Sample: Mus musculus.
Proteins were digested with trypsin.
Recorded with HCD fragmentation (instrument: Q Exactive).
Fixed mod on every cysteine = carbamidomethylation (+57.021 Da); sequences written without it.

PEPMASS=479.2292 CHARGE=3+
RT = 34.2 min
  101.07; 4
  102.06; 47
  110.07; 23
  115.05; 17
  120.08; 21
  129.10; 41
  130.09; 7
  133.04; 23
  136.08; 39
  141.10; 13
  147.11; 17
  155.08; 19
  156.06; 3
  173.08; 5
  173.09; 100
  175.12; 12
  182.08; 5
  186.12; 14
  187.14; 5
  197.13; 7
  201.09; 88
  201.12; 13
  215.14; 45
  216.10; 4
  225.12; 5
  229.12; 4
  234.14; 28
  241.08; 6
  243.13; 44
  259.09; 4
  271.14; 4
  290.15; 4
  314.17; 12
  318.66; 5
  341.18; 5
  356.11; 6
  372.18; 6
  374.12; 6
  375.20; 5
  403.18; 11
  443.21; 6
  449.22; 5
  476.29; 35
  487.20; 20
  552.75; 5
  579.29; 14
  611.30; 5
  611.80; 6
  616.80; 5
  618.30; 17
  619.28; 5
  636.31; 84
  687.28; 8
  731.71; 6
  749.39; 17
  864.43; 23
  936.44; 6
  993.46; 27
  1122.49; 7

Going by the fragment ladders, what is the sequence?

Neutral precursor mass: 1434.666 Da, from m/z 479.2292 at charge 3+.

Starting from water plus a proton (19.018), the y series reads from the C-terminus:
y1 147.11: +128.09 = K
y2 234.14: +87.03 = S
y ion 476.29: +242.15 = a gap (could be K + N, in either order)
y ion 636.31: +160.02 = C(+57.02)
y ion 749.39: +113.08 = L/I
y ion 864.43: +115.04 = D
y ion 993.46: +129.03 = E
y ion 1122.49: +129.03 = E
Step from the final y ion to the whole peptide (MH+): 313.18 = a gap (residues unknown)

Series: b; read from: N-terminus; start: a proton (1.007):
b2 201.09: +200.08 = a gap (could be A + E, in either order)
b3 314.17: +113.08 = L/I
b4 443.21: +129.04 = E
b6 687.28: +244.07 = a gap (could be D + E, or M(+15.99) + P, in either order)

Putting the steps together: <gap 200.08>LEEDLC<gap 242.15>SK. This is not a full sequence. Mass does not tell L from I, so L stands for either.

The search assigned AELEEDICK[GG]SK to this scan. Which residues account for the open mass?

- AE: calculated 200.080, observed 200.08
- K[GG]: calculated 242.138, observed 242.15
Total: 1434.666 Da calculated, 1434.666 Da from the precursor.

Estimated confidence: 99%
Matched peaks:
| m/z | ion |
|---|---|
| 102.06 | imm(E) |
| 129.10 | y1-H2O |
| 130.09 | y1-NH3 |
| 133.04 | imm(C(cam)) |
| 147.11 | y1 |
| 173.09 | a2 |
| 201.09 | b2 |
| 201.12 | internal-DI-CO |
| 215.14 | internal-EL-CO |
| 225.12 | internal-EL-H2O |
| 229.12 | internal-DI |
| 234.14 | y2 |
| 241.08 | internal-EE-H2O |
| 243.13 | internal-EL |
| 259.09 | internal-EE |
| 314.17 | b3 |
| 318.66 | y4^2 |
| 356.11 | internal-EED-H2O |
| 372.18 | internal-ELE |
| 374.12 | internal-EED |
| 375.20 | y5^2 |
| 403.18 | internal-CK[GG] |
| 443.21 | b4 |
| 476.29 | y3 |
| 487.20 | internal-LEED |
| 552.75 | y8-H2O^2 |
| 618.30 | y9^2 |
| 619.28 | y4-NH3 |
| 636.31 | y4 |
| 687.28 | b6 |
| 749.39 | y5 |
| 864.43 | y6 |
| 993.46 | y7 |
| 1122.49 | y8 |